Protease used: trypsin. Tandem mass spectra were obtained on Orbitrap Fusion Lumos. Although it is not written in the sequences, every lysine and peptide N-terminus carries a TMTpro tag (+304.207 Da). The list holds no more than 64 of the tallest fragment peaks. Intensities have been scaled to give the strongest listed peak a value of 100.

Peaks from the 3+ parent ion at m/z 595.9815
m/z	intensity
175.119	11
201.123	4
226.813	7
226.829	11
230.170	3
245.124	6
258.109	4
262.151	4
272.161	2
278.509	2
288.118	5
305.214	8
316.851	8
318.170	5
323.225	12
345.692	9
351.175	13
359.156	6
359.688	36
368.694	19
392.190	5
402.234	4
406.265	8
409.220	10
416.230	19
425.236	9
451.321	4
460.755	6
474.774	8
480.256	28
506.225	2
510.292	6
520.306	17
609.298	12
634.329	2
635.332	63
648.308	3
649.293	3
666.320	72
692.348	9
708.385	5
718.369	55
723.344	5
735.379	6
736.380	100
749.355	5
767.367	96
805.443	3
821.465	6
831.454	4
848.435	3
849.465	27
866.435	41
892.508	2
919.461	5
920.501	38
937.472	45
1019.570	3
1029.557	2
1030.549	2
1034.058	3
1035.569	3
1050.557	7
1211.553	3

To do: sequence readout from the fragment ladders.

For precursor m/z 595.9815 and charge 3+: neutral mass 1784.923 Da.

y ions read from the C-terminal end; the starting point is water plus a proton (19.018):
y1 175.119: +156.101 = R
y2 262.151: +87.032 = S
y3 409.220: +147.069 = F
y4 480.256: +71.036 = A
y5 609.298: +129.042 = E
y6 666.320: +57.022 = G
y7 767.367: +101.047 = T
y8 866.435: +99.068 = V
y9 937.472: +71.037 = A
y10 1050.557: +113.085 = L/I
Taking the last y ion from MH+ leaves 735.37 = a gap, not read here

b ladder as read from the N-terminus, with a proton (1.007) as the base:
b1 406.265: +405.258 = T with the terminal +304.21
b2 520.306: +114.041 = N
b3 635.332: +115.026 = D
b4 736.380: +101.048 = T
b5 849.465: +113.085 = L/I
b6 920.501: +71.036 = A
b7 1019.570: +99.069 = V

The matching sequence is TNDTLAVTGEAFSR, which has a calculated mass of 1784.923 Da. Telling L from I takes more than these masses.

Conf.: 0.99
Labelled peaks: 175.119 y1, 201.123 internal VT, 245.124 y2-NH3, 258.109 internal GEA, 262.151 y2, 272.161 internal AVT, 288.118 internal TGE, 305.214 whole tag, 359.156 internal TGEA, 392.190 y3-NH3, 406.265 b1, 409.220 y3, 480.256 y4, 520.306 b2, 609.298 y5, 635.332 b3, 648.308 y6-H2O, 649.293 y6-NH3, 666.320 y6, 708.385 a4, 718.369 b4-H2O, 736.380 b4, 749.355 y7-H2O, 767.367 y7, 821.465 a5, 831.454 b5-H2O, 849.465 b5, 866.435 y8, 892.508 a6, 919.461 y9-H2O, 920.501 b6, 937.472 y9, 1019.570 b7, 1050.557 y10